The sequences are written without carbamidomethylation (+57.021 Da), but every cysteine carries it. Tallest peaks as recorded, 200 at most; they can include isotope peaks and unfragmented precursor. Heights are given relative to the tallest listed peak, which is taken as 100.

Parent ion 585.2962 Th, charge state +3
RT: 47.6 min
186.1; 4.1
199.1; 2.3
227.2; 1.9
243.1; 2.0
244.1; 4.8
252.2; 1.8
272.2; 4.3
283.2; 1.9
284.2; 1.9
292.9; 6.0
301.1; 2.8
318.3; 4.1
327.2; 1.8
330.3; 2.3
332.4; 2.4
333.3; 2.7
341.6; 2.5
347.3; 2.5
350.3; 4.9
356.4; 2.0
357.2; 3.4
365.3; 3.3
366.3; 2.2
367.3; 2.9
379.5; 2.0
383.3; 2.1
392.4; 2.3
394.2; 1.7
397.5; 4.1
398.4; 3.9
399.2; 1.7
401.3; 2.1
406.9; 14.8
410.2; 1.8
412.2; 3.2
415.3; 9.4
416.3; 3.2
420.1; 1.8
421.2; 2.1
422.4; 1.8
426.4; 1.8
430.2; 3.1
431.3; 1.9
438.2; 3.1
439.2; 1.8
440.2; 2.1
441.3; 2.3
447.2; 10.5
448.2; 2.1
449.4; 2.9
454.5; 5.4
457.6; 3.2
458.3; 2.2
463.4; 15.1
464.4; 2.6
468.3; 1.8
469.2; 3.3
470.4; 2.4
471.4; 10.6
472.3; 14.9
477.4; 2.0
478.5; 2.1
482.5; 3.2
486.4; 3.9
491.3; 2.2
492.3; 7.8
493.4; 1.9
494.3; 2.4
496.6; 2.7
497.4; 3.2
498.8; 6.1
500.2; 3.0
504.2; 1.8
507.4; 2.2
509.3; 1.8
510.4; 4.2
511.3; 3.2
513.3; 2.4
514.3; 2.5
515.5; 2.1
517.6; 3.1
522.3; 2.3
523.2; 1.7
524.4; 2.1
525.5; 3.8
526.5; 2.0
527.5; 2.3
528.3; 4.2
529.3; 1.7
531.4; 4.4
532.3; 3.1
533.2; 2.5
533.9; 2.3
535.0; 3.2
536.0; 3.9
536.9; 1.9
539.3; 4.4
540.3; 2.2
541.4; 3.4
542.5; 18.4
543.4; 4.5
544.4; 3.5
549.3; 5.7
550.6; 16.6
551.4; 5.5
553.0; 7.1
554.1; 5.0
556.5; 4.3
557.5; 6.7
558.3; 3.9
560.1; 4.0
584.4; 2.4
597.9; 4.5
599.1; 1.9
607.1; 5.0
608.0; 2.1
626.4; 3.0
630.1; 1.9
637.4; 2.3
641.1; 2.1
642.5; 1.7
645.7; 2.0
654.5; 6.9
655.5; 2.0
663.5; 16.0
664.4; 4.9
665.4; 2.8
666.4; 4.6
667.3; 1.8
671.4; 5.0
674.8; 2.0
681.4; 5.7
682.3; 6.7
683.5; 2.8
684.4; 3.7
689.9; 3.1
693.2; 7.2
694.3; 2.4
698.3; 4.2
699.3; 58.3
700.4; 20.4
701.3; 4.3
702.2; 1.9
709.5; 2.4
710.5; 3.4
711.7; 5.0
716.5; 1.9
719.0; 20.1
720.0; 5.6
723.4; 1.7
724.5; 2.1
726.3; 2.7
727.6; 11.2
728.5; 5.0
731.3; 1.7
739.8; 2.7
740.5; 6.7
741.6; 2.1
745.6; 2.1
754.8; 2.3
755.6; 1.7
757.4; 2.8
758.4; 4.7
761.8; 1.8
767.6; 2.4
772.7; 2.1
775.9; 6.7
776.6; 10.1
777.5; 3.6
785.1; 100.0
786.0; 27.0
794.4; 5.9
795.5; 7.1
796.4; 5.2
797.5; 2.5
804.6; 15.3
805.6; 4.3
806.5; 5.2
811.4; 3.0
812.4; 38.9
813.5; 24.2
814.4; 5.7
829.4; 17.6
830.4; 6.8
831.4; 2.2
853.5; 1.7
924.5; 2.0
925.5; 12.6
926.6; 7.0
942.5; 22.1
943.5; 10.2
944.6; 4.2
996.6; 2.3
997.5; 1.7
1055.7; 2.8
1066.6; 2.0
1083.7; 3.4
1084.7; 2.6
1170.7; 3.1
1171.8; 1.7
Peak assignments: 447.2 is y4, 699.3 is y6 +DH, 812.4 is y7 +I, 925.5 is y8 +L, 463.4 is y8++, 996.6 is y9 +A, 1083.7 is y10 +S, 542.5 is y10++, 663.5 is y12++ +LE, 727.6 is y13++ +Q, 785.1 is y14++ +D, 186.1 is b2 +GK, 301.1 is b3 +D, 671.4 is b6 +QLE, 758.4 is b7 +S, 829.4 is b8 +A, 415.3 is b8++, 942.5 is b9 +L, 1055.7 is b10 +I, 1170.7 is b11 +D, 804.6 is b15++, 406.9 is y7++ or b8-NH3++, 448.2 is y4 isotope, 700.4 is y6 isotope, 813.5 is y7 isotope, 830.4 is b8 isotope, 926.6 is y8 isotope, 943.5 is b9 isotope, 997.5 is y9 isotope, 1084.7 is y10 isotope, 1171.8 is b11 isotope
Likeliest peptide: GKDQLESALIDHNGEK [confident]
Modifications: none
Chemical formula: C73H120N22O28
Mass error: +1.4 ppm
Intensity explained: 43%
Bond coverage: 11 of 15
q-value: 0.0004
Organism: Mesomycoplasma hyopneumoniae
Order taken from the database: G1-K2, L5-E6, N13-E15

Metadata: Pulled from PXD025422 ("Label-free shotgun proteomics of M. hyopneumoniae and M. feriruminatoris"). Organisms in this study: Mesomycoplasma hyopneumoniae 232 and Mycoplasma feriruminatoris. The proteins had been digested by trypsin. Mass spectrometer LTQ Orbitrap Velos, fragmentation CID. Fragments were measured at unit resolution, so match them within 0.5 m/z.